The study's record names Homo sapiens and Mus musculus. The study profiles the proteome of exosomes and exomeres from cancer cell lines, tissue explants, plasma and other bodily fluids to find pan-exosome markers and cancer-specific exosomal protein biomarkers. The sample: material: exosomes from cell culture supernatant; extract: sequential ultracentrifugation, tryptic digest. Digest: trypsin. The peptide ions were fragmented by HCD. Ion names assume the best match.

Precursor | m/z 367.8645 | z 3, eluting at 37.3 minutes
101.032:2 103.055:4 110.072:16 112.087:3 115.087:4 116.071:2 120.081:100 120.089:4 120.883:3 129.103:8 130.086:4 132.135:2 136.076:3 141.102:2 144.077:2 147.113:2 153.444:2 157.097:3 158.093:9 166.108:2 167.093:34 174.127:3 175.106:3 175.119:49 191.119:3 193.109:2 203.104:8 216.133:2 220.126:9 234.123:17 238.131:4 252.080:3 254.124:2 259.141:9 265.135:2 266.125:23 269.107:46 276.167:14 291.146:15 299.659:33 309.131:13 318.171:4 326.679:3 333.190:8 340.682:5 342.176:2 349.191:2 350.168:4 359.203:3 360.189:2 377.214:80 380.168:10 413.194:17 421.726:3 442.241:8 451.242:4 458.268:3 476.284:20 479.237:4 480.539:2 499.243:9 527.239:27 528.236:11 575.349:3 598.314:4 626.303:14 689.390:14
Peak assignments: 175.119 is y1, 276.167 is y2, 377.214 is y3, 476.284 is y4, 575.349 is y5, 689.390 is y6, 442.241 is y7^2, 413.194 is b3, 527.239 is b4, 626.303 is b5, 158.093 is y1-NH3, 259.141 is y2-NH3, 359.203 is y3-H2O, 360.189 is y3-NH3, 458.268 is y4-H2O, 191.119 is a2, 499.243 is a4, 598.314 is a5, 175.106 is internal TT-CO, 203.104 is internal TT, 238.131 is internal AH(cam)-CO, 266.125 is internal AH(cam), 309.131 is internal H(cam)N, 380.168 is internal AH(cam)N, 479.237 is internal AH(cam)NV, 110.072 is H immonium, 112.087 is R-NH3 immonium, 120.081 is F immonium
Suggested sequence: FAH(cam)NVVTTR, probability 75%; (cam)-FAHNVVTTR, probability 15%
The fragments leave the site open.
Protein: Inter-alpha-trypsin inhibitor heavy chain H3 (Itih3, Q61704); Residues: 58-66; Taxon: Mus musculus